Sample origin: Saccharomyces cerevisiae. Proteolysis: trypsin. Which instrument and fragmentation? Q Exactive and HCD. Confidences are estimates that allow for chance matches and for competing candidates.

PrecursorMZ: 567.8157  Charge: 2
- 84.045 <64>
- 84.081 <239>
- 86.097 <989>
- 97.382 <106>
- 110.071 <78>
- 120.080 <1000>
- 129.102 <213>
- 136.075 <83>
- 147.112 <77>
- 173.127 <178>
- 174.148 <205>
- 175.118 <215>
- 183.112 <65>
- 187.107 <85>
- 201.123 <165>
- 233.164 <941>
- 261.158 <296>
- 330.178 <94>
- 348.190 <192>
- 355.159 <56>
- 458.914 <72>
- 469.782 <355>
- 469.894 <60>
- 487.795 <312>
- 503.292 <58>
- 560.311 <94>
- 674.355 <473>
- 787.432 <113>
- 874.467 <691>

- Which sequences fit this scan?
  FLSLNGTNLR
ID confidence: 99%

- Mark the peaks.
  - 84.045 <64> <?>
- 84.081 <239> <?>
- 86.097 <989> <Imm-L/I>
- 97.382 <106> <?>
- 110.071 <78> <?>
- 120.080 <1000> <Imm-F>
- 129.102 <213> <?>
- 136.075 <83> <?>
- 147.112 <77> <?>
- 173.127 <178> <internal LS-CO>
- 174.148 <205> <?>
- 175.118 <215> <y1+>
- 183.112 <65> <internal LS-H2O>
- 187.107 <85> <?>
- 201.123 <165> <internal LS>
- 233.164 <941> <a2+>
- 261.158 <296> <b2+>
- 330.178 <94> <b3-H2O+>
- 348.190 <192> <b3+>
- 355.159 <56> <?>
- 458.914 <72> <?>
- 469.782 <355> <?>
- 469.894 <60> <?>
- 487.795 <312> <?>
- 503.292 <58> <y4+>
- 560.311 <94> <y5+>
- 674.355 <473> <y6+>
- 787.432 <113> <y7+>
- 874.467 <691> <y8+>

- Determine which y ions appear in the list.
  y1, y4, y5, y6, y7 and y8.

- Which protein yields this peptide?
  MAP-homologous protein 1 (MHP1, P43638), residues 896 to 905.